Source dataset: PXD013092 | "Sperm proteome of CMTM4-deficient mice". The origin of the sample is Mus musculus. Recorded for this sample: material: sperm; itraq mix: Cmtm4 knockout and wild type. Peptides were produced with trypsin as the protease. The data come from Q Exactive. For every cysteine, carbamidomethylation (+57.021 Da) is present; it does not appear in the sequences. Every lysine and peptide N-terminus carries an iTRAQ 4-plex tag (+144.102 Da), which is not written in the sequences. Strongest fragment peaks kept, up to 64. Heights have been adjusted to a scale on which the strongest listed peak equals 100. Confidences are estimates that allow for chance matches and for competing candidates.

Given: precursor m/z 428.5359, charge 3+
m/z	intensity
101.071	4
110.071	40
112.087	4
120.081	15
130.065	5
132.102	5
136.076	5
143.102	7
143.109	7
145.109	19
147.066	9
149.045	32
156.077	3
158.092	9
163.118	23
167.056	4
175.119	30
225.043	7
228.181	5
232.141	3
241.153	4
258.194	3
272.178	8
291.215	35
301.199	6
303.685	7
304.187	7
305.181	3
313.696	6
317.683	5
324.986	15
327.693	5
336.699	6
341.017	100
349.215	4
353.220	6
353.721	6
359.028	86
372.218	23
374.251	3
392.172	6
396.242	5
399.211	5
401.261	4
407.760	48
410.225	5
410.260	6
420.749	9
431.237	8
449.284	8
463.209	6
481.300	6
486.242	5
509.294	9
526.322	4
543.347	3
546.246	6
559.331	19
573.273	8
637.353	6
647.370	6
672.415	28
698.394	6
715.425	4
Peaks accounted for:
mz,ion
175.119,y1
399.211,y3
486.242,y4
573.273,y5
232.141,b1
392.172,b2
463.209,b3
158.092,y1-NH3
546.246,b4-H2O
110.071,H immonium
112.087,R-NH3 immonium
120.081,F immonium
145.109,whole tag
Possible peptides:
  SCATFSSSHR - 0.99
Modified residues: only the fixed ones
Monoisotopic mass: 1282.5846 Da
Error: +1.0 ppm
Explained intensity: 20%
From protein: Protein transport protein Sec31A (Sec31a, Q3UPL0)